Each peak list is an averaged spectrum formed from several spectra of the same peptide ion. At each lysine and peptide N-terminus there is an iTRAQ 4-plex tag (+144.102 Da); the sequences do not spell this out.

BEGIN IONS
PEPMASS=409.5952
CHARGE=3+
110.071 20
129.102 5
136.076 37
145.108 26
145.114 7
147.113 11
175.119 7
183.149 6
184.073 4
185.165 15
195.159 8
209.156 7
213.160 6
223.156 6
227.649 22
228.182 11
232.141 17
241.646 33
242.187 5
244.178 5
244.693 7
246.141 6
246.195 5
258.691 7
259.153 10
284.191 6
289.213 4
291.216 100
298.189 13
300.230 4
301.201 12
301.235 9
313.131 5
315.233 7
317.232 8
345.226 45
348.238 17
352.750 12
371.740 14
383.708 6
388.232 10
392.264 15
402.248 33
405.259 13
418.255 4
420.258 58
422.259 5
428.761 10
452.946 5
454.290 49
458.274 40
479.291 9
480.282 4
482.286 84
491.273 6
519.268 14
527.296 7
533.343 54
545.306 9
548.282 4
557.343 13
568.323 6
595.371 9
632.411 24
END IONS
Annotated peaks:
291.216,y1
420.258,y2
533.343,y3
632.411,y4
232.141,b1
345.226,b2
482.286,b3
241.646,b3++
595.371,b4
298.189,b4++
402.248,y2-H2O
317.232,a2
454.290,a3
185.165,internal IV-CO
213.160,internal IV
110.071,imm H
145.108,tag ion
Call: SIHIVIEK 99%
Share of listed intensity explained: 57%
Bond coverage: 7 of 7

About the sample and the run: The sample under study is from Plasmodium falciparum. Precursors were fragmented using HCD.